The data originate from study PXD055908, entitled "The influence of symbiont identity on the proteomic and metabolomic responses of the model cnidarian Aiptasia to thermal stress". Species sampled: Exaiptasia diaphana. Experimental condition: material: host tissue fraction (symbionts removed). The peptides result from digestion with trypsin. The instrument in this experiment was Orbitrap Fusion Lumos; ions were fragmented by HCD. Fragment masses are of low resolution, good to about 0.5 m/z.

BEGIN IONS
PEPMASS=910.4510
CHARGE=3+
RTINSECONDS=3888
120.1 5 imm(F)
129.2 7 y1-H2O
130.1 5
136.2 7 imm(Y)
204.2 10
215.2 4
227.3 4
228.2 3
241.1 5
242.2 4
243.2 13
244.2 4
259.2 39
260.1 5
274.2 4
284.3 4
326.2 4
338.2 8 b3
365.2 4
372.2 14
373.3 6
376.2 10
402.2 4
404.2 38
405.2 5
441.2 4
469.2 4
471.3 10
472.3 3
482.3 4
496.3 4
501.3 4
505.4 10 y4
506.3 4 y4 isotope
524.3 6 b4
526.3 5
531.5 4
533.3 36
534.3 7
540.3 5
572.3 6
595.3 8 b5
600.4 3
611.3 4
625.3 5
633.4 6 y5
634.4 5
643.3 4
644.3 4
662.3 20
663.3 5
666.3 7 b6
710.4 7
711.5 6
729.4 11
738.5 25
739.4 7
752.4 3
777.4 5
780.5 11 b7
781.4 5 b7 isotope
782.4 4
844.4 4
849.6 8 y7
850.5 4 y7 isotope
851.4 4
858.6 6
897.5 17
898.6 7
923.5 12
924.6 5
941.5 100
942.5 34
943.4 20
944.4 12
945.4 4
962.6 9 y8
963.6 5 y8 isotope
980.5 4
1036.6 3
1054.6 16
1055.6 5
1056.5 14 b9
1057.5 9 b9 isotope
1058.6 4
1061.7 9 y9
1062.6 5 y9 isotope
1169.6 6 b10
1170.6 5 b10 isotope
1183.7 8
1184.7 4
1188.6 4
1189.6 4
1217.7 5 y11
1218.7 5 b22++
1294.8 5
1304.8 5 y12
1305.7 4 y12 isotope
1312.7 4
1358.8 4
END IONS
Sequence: C(pyrocam)GHWAANYIIQQSGVVLTDKPNFK, moderate